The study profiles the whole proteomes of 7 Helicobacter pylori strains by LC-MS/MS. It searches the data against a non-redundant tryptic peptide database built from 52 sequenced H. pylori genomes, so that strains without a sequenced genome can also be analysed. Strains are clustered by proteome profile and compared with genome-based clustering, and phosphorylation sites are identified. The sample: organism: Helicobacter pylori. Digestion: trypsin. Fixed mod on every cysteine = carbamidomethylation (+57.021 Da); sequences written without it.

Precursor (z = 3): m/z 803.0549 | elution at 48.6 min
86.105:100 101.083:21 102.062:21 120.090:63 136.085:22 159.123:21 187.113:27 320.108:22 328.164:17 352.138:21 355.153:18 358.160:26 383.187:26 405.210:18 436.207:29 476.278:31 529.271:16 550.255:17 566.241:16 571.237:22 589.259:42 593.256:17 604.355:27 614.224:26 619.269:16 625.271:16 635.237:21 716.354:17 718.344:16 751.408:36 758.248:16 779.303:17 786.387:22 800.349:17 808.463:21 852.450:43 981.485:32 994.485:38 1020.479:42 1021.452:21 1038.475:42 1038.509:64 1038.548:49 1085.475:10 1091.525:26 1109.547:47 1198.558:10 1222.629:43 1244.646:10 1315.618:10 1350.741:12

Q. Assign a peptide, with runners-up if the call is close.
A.
* SVDM[+15.9949]GFFSGIQLAGETFQSTLR (99%)

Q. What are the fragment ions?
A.
b2	187.113
int FSGI	405.210
y4	476.278
b6-CH4SO	589.259
y5	604.355
b6-H2O	635.237
y6	751.408
b7	800.349
y7	852.450
y8	981.485
y9-H2O	1020.479
y9-NH3	1021.452
y9	1038.509
y10-H2O	1091.525
y10	1109.547
y11	1222.629
y12	1350.741

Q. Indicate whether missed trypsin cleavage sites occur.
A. There are none.